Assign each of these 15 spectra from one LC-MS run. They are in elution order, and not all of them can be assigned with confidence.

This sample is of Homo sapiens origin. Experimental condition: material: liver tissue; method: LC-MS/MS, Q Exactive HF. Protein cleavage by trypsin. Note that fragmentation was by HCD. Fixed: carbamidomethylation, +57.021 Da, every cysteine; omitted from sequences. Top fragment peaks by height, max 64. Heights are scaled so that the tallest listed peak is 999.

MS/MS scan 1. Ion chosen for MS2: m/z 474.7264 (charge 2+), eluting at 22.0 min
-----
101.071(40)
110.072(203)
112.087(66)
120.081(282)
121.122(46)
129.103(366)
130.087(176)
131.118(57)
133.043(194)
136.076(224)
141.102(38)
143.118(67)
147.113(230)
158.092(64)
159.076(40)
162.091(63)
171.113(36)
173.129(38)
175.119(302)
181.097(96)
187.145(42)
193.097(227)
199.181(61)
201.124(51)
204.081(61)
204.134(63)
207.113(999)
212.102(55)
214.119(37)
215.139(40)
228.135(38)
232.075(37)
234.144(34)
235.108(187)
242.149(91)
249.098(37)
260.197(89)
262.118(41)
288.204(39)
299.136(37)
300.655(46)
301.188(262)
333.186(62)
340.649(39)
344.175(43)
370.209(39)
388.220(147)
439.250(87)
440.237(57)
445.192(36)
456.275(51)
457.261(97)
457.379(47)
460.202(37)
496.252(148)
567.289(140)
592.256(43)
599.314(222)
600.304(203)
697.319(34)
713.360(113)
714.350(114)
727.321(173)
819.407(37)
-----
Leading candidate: SFNPN[Deamidated]SPGK [highly likely, 95%]; SFN[Deamidated]PNSPGK [less likely, 5%]
The fragments leave the site open.
Explained intensity: 44%; Species: Homo sapiens; Stretches of unproven order: S1-F2, P4-N5
Ion assignments (best match):
a2	207.113
y1-18	129.103
immonium F	120.081
y3	301.188
y1	147.113
y6	600.304
b2	235.108
y1-17	130.087
y4	388.220
y7	714.350
y2	204.134
y6^2	300.655
y4-18	370.209
y7-17	697.319

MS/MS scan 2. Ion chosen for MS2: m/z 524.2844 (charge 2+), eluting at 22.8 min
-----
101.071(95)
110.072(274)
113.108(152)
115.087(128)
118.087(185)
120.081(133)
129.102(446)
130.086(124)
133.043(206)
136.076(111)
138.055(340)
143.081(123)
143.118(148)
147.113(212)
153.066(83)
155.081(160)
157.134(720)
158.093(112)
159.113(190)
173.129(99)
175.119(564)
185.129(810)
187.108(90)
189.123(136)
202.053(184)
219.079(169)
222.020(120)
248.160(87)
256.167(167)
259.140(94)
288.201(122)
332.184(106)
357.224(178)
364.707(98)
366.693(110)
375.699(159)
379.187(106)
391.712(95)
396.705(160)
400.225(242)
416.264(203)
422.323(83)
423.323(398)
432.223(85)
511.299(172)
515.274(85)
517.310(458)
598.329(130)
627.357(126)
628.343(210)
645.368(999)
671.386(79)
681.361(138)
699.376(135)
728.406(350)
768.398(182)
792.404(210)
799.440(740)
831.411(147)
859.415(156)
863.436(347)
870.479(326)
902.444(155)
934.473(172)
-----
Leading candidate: LAAM[Oxidation]QTQLR [almost certain, 99%]
Explained intensity: 53%; Species: Homo sapiens; Stretches of unproven order: none
Ion assignments:
y5	645.368
b2	185.129
y7-64	799.440
a2	157.134
y1	175.119
y4	517.310
y6-64	728.406
y7	863.436
y8-64	870.479
y7-64^2	400.225
y6	792.404
y5-17	628.343
y3	416.264
y8	934.473
b3	256.167
y6^2	396.705
y5-18	627.357
y2	288.201
y1-17	158.093
y6-64^2	364.707
immonium Q	101.071
y7^2	432.223
precursor-18^2	515.274

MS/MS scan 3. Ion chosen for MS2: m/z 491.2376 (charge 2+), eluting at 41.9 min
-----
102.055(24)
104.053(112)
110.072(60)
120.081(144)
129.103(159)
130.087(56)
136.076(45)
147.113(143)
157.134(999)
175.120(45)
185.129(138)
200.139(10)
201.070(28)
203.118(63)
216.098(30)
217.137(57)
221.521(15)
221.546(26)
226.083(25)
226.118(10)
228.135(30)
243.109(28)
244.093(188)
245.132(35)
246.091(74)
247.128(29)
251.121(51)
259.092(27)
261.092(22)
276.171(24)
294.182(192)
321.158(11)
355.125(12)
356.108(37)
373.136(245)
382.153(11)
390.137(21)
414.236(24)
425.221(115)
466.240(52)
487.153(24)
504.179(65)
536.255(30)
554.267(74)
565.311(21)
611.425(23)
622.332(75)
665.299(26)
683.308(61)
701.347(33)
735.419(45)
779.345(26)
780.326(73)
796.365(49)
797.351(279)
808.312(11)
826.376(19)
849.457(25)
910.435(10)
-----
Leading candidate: AINQ[Deamidated]EMFK [highly likely, 95%]
Explained intensity: 76%; Species: Homo sapiens; Stretches of unproven order: none
Ion assignments:
a2	157.134
y6	797.351
int. NQ[Deamidated]E	373.136
y2	294.182
int. NQ[Deamidated]	244.093
y1-18	129.103
immonium F	120.081
y1	147.113
b2	185.129
y3	425.221
immonium M	104.053
y4	554.267
y6-17	780.326
int. NQ[Deamidated]EM	504.179
y5	683.308
y1-17	130.087
int. IN	228.135
int. NQ[Deamidated]-28	216.098
y4-18	536.255
int. Q[Deamidated]E	259.092
y5-18	665.299
y6-18	779.345
immonium E	102.055
y2-18	276.171
int. EM	261.092
int. Q[Deamidated]EM	390.137
int. NQ[Deamidated]E-18	355.125
int. IN-28	200.139
y7	910.435
Another precursor seems to contribute: MNLGVGAYR (2+), giving y1 175.120, b2 246.091, y4 466.240, y5 565.311, y6 622.332, y7 735.419, y8 849.457

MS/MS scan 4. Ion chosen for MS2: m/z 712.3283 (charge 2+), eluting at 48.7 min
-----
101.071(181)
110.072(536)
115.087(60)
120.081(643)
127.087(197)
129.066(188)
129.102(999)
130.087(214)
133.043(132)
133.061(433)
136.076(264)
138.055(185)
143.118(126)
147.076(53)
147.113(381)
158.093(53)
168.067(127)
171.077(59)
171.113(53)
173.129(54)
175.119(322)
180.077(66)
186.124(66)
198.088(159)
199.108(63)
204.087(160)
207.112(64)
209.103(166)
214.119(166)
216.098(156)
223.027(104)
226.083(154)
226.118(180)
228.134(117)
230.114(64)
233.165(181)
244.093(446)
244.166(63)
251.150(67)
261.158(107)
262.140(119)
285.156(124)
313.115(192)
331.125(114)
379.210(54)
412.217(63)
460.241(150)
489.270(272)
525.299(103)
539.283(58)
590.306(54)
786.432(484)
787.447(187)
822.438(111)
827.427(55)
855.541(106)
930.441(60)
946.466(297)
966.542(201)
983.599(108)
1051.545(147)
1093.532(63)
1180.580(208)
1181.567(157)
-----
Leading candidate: N[Deamidated]QSFCPTVNLDK [about even, 55%]; NQ[Deamidated]SFCPTVNLDK [about even, 45%]
The fragments leave the site open.
Species: Homo sapiens
Ion assignments (best match):
y1-18	129.102
immonium F	120.081
y7	786.432
b2	244.093
y1	147.113
y8	946.466
y4	489.270
y1-17	130.087
y10	1180.580
b3-18	313.115
immonium Q	101.071
a2	216.098
b2-18	226.083
immonium C(cam)	133.043
y2	262.140
b3	331.125
int. PTVN	412.217
y9	1093.532

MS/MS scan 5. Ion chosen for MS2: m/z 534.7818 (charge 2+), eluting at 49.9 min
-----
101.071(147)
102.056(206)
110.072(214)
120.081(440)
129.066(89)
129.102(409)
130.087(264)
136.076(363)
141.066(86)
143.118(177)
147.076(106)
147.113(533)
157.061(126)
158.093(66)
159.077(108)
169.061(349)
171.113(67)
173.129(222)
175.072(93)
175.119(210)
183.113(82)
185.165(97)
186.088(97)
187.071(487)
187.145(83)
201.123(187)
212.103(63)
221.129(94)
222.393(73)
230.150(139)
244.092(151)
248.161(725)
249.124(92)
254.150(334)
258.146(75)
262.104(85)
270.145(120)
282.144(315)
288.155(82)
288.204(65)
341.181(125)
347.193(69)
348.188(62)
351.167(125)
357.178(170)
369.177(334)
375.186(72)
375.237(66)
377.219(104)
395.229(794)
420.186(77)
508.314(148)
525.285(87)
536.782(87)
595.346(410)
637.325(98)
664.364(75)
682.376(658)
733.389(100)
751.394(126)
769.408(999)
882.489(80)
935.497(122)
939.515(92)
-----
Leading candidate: Q[Deamidated]GLSSSIFTK [almost certain, 99%]
Explained intensity: 75%; Species: Homo sapiens; Stretches of unproven order: none
Ion assignments:
y7	769.408
y3	395.229
y2	248.161
y6	682.376
y1	147.113
b2	187.071
immonium F	120.081
y5	595.346
y1-18	129.102
b2-18	169.061
b4-18	369.177
b3-18	282.144
y1-17	130.087
int. LS-28	173.129
a1	102.056
int. LS	201.123
int. GL-28	143.118
int. SSS-18	244.092
y4	508.314
y2-18	230.150
y7-18	751.394
int. SS-18	157.061
int. LSS-18	270.145
a2	159.077
int. SS-28	147.076
y3-18	377.219
int. FT-28	221.129
int. SS	175.072
y9	939.515
int. FT	249.124
int. SSS	262.104
int. LS-18	183.113
int. LSS	288.155
y8	882.489
int. GLS	258.146
y6-18	664.364
int. LSSS	375.186
int. GL	171.113

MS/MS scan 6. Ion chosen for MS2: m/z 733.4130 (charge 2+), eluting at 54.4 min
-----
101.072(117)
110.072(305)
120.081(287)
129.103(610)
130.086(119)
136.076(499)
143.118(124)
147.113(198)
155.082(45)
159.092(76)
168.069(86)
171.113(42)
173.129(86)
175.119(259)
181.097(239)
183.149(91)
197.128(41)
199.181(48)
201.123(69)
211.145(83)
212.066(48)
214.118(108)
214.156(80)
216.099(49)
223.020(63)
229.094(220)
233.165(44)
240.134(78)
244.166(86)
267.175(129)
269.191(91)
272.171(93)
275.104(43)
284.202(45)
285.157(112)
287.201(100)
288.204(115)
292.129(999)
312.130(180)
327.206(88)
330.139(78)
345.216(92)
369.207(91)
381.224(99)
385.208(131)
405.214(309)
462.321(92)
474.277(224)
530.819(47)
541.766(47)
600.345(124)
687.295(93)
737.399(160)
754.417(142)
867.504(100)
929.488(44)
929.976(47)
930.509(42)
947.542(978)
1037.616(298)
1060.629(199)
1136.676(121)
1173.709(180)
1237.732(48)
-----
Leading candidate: YQILPLHSQIPR isolated at M+1 [highly likely, 90%]
Explained intensity: 49%; Species: Homo sapiens; Stretches of unproven order: Y1-Q2, P5-L6, S8-I10
Ion assignments:
b2	292.129
y8	947.542
immonium Y	136.076
b3	405.214
immonium H	110.072
y1	175.119
y8^2	474.277
y9	1060.629
y10	1173.709
y6	737.399
y5	600.345
immonium Q	101.072
y2	272.171
int. LP-28	183.149
y6^2	369.207
int. LP	211.145
int. SQ	216.099
y9^2	530.819
b2-17	275.104
y8-17	930.509

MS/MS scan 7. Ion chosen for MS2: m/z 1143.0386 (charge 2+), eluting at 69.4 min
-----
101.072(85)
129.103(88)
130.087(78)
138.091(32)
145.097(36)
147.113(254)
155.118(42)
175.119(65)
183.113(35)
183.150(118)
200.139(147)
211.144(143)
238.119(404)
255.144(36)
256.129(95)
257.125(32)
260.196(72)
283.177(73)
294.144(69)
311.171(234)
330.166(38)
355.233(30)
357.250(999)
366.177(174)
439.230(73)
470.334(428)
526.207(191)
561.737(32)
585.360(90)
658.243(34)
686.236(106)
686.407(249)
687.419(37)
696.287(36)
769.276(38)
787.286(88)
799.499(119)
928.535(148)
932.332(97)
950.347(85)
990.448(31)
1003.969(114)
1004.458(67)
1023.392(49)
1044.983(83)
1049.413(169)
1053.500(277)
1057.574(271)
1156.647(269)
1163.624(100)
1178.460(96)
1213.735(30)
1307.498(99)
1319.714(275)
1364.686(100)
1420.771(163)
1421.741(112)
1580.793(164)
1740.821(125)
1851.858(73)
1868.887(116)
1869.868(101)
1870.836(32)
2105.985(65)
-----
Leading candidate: [Acetyl]-M[Oxidation]VQQCCTYVEEITDLPIK [highly likely, 90%]
Explained intensity: 54%; Species: Homo sapiens; Stretches of unproven order: M1-Q3
Ion assignments:
y3	357.250
y4	470.334
y11	1319.714
y9	1057.574
y10	1156.647
y1	147.113
y6	686.407
y13	1580.793
y12	1420.771
y8	928.535
int. LP	211.144
y14	1740.821
y7	799.499
int. LP-28	183.150
y15	1868.887
y5	585.360
y1-18	129.103
immonium Q	101.072
y1-17	130.087
y15-17	1851.858
y2	260.196
int. ITD	330.166
int. QQ	257.125
y16-17^2	990.448

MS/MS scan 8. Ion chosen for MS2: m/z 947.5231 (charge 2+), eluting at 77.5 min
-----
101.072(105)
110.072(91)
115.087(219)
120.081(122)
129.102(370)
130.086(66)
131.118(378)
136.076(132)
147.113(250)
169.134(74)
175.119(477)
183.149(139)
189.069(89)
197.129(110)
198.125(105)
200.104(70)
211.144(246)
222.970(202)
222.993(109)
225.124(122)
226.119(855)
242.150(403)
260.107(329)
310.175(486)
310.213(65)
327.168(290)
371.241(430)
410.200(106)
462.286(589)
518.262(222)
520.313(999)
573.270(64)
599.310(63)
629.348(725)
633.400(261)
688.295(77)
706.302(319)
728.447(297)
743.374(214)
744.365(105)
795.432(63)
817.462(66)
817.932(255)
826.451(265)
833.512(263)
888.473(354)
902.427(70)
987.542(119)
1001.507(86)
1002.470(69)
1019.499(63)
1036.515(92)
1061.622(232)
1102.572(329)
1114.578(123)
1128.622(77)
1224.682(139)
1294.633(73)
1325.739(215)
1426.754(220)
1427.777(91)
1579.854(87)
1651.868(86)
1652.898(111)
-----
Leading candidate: LQPQTTYDITVLPIYK isolated at M+1 [highly likely, 90%]
Explained intensity: 38%; Species: Homo sapiens; Stretches of unproven order: L1-Q2, P3-T5, D8-I9, T10-V11, P13-I14
Ion assignments:
y4	520.313
y2	310.175
b2	242.150
y1-18	129.102
int. PQTTYD	706.302
int. PQT	327.168
y14^2	826.451
y7	833.512
y5	633.400
y14-17^2	817.932
y1	147.113
y9	1061.622
y11	1325.739
y10	1224.682
immonium Y	136.076
b2-17	225.124
immonium Q	101.072
y1-17	130.086
int. VLP	310.213

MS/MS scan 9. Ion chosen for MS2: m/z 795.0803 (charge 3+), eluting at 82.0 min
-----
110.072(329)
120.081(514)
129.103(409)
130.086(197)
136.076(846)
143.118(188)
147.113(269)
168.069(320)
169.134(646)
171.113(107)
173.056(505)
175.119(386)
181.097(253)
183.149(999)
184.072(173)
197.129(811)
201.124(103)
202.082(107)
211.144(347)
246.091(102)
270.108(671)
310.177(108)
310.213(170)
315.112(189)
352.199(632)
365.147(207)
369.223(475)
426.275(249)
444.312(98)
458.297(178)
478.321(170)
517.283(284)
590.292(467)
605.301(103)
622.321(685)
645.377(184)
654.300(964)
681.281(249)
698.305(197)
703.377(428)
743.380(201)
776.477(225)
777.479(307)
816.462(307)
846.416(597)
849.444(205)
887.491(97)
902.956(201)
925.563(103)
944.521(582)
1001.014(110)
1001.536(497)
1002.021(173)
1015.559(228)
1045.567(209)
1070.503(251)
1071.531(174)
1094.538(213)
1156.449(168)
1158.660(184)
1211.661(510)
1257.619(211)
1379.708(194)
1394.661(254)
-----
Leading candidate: [Carbamyl]-EPIPVLPTVHYNMGGIPTNYK [highly likely, 90%]
Explained intensity: 29%; Species: Homo sapiens; Stretches of unproven order: P4-V5, P7-V9, H10-Y11, N12-M13, G14-I16, P17-N19
Ion assignments:
immonium Y	136.076
y5	622.321
b2	270.108
y15^2	846.416
b1	173.056
y1-18	129.103
immonium H	110.072
y1	147.113
y12	1394.661
y10	1094.538
y8	849.444
y16^2	902.956
y1-17	130.086
int. IPV	310.213
y18^2	1001.014
y2	310.177
y5-17	605.301
int. MGG	246.091

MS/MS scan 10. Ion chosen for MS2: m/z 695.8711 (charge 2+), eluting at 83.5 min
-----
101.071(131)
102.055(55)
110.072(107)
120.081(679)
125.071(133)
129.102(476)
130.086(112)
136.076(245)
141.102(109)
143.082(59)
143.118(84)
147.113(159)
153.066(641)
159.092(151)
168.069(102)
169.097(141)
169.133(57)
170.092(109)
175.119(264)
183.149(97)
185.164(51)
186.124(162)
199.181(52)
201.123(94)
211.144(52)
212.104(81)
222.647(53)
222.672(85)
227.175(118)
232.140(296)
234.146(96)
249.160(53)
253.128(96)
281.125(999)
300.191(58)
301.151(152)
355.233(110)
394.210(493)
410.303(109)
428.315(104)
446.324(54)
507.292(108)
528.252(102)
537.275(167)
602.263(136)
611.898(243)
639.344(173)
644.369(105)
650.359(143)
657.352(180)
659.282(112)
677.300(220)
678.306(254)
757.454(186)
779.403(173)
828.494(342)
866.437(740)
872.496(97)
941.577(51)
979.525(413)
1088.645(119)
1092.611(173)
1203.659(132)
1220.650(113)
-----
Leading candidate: [Acetyl]-AGQLLSELFTNR [more likely than not, 75%]; [Acetyl]-AGQLISELFTNR [less likely, 25%]
Mass alone cannot separate the I and L versions.
Ion assignments (best match):
b3-18	281.125
y7	866.437
immonium F	120.081
b2-18	153.066
b4-18	394.210
y8	979.525
y1	175.119
y6	779.403
y11^2	639.344
y9	1092.611
y4	537.275
y5	650.359
y10-17	1203.659
immonium Q	101.071
int. LL	227.175
y10	1220.650
int. QLL	355.233
b5-18	507.292
int. LS	201.123
a2	143.082
immonium E	102.055
int. LL-28	199.181

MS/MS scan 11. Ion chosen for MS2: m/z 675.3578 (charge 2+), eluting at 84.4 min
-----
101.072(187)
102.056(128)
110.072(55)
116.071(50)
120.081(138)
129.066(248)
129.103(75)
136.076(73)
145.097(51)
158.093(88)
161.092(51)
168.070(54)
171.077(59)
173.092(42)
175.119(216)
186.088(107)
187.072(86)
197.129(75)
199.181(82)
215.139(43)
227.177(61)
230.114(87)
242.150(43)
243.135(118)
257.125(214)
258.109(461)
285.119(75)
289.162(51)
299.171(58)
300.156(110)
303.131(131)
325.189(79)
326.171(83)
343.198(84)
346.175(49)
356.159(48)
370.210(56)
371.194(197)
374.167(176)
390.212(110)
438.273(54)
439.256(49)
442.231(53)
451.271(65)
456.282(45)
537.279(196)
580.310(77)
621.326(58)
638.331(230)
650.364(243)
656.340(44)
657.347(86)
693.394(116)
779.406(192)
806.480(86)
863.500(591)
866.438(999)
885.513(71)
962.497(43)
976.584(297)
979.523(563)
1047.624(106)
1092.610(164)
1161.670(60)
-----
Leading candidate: AGQ[Deamidated]LLSELFTNR [more likely than not, 75%]; AGQ[Deamidated]LISELFTNR [less likely, 25%]
Mass alone cannot separate the I and L versions.
Ion assignments (best match):
y7	866.438
y8	979.523
b3	258.109
b2	129.066
y5	650.364
y1	175.119
b4	371.194
y4	537.279
y6	779.406
a2	101.072
y9	1092.610
immonium F	120.081
immonium E	102.056
int. Q[Deamidated]L	243.135
int. GQ[Deamidated]L	300.156
y3	390.212
y1-17	158.093
a3	230.114
int. GQ[Deamidated]	187.072
a4	343.198
int. LL-28	199.181
int. LL	227.177
y2	289.162
int. Q[Deamidated]L-28	215.139
y8-17	962.497

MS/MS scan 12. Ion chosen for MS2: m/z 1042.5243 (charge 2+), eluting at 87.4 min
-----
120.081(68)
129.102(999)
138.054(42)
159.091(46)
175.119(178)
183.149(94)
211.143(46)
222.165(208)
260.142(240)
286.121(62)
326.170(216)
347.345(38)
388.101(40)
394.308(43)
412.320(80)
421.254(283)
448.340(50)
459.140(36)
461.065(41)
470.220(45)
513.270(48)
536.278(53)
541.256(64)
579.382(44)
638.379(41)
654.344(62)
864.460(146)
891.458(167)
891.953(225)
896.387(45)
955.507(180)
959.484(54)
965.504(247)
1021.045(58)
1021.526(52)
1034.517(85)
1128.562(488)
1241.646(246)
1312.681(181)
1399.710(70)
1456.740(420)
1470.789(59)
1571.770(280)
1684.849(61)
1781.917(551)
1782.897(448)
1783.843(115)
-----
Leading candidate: [Carbamyl]-MKPLDGSALYTGSALDFVR [almost certain, 99%]
Explained intensity: 59%; Species: Homo sapiens; Stretches of unproven order: G12-L15, F17-V18
Ion assignments:
y17	1781.917
y10	1128.562
y14	1456.740
y3	421.254
y15	1571.770
y9	965.504
y11	1241.646
y17^2 iso1	891.953
int. PLD	326.170
y12	1312.681
y18^2	955.507
y1	175.119
y17^2	891.458
y8	864.460
int. PL-28	183.149
y13	1399.710
immonium F	120.081
b2-17	286.121
y16	1684.849
y4	536.278
int. PL	211.143
int. PLDGS	470.220

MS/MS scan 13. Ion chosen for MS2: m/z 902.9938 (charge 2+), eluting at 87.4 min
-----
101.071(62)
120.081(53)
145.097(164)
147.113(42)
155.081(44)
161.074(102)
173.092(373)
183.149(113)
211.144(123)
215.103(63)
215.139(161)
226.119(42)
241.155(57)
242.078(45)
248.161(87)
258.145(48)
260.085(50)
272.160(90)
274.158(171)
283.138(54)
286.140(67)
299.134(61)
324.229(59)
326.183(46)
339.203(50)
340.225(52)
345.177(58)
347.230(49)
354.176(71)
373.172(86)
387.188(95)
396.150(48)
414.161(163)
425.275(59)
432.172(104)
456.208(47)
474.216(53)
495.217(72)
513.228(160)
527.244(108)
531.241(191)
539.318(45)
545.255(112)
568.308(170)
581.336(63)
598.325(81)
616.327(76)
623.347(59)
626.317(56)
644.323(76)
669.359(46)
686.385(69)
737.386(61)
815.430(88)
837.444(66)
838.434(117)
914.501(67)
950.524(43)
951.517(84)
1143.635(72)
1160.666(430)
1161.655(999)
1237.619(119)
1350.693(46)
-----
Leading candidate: TAVDSGIPLLTNFQ[Deamidated]VTK [more likely than not, 75%]; TAVDSGIPLLTN[Deamidated]FQVTK [less likely, 15%]
The fragments leave the site open.
Species: Homo sapiens
Ion assignments (best match):
y10	1161.655
b2	173.092
b6	531.241
a2	145.097
int. LT	215.139
b6-18	513.228
int. IP	211.144
y7	838.434
int. IP-28	183.149
b4	387.188
b3	272.160
y2	248.161
int. AVDS	373.172
y8	951.517
b7	644.323
a7	616.327
y10-18	1143.635
int. PLLTNF	686.385
int. AVD	286.140
y10^2	581.336
int. VD	215.103
y6	737.386
int. PLLT	425.275
y5	623.347
int. IPL	324.229
b7-18	626.317
immonium F	120.081
b5	474.216
y3	347.230
int. SGI	258.145
b5-18	456.208
int. PLLTN	539.318
b2-18	155.081
y1	147.113

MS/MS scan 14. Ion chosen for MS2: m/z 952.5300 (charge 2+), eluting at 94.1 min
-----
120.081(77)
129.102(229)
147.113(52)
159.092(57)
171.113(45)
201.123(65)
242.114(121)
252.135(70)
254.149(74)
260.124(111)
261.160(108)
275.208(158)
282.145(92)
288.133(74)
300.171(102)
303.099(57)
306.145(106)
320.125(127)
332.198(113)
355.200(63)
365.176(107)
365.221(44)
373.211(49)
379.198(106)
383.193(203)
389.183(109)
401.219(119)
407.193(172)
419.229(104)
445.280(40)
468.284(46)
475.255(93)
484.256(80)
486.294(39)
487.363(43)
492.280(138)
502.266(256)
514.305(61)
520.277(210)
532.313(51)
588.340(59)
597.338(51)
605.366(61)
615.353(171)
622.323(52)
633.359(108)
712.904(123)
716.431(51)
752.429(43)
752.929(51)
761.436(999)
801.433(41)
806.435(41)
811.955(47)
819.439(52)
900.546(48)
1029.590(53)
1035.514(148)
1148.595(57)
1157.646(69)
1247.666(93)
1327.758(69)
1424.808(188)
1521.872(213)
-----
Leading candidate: [Gln->pyro-Glu]-QAVTPPGLQEAINDLVKK [almost certain, 99%]
Explained intensity: 46%; Species: Homo sapiens; Stretches of unproven order: Q1-V3, G7-L8, A11-I12, N13-D14, L15-V16
Ion assignments:
y14^2	761.436
y1-18	129.102
y14	1521.872
b4	383.193
y13	1424.808
y2	275.208
y13^2	712.904
b4-18	365.176
b3	282.145
a3	254.149
int. PPG	252.135
y10	1157.646
y12	1327.758
a4	355.200
y9	1029.590
int. PPGLQE	622.323
y1	147.113
y14-17^2	752.929
y6	716.431
y8	900.546
y15^2	811.955
int. PPGL	365.221
y14-18^2	752.429
y4	487.363

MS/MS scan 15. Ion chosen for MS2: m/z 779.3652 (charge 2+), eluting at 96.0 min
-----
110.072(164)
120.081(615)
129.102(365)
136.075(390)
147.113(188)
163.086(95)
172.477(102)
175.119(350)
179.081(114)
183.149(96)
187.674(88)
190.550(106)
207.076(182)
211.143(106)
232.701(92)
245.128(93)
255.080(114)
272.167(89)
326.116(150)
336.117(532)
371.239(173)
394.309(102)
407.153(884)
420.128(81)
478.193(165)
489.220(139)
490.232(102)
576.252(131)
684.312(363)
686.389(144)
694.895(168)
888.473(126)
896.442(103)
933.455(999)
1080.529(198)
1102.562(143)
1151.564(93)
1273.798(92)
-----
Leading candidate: [Carbamyl]-YEAAFPFLSPCGR [almost certain, 99%]
Explained intensity: 59%; Species: Homo sapiens; Stretches of unproven order: P6-L8, P10-G12
Ion assignments:
y8	933.455
b3	407.153
immonium F	120.081
b2	336.117
immonium Y	136.075
y1	175.119
y9	1080.529
b1	207.076
b4	478.193
y4	489.220
y5	576.252
a1	179.081
int. FP	245.128
y10	1151.564